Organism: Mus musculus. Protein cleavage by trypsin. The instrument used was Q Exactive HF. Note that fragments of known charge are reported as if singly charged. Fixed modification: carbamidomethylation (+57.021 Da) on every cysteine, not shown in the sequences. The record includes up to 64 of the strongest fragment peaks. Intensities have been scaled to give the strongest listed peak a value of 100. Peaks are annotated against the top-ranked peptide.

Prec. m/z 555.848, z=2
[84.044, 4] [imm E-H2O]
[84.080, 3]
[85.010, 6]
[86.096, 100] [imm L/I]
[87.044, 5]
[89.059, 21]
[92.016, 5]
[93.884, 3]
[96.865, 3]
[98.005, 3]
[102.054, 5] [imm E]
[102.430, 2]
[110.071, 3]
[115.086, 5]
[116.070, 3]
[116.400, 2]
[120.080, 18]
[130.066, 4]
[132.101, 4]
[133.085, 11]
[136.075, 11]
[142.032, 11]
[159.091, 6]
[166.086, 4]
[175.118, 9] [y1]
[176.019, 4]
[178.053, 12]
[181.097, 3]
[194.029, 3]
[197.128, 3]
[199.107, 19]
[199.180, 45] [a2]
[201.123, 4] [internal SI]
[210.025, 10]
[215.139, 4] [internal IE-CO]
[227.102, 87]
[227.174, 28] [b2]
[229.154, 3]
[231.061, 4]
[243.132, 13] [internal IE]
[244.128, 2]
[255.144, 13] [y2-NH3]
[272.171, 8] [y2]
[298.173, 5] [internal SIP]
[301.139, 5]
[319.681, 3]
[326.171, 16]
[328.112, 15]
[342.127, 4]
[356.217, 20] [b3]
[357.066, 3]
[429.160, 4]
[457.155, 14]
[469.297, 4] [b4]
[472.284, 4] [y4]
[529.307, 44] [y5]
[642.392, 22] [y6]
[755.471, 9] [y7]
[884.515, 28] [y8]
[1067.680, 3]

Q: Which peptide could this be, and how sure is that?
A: IIELLGSIPR
Chance of being right: 0.99
Alternatives: none found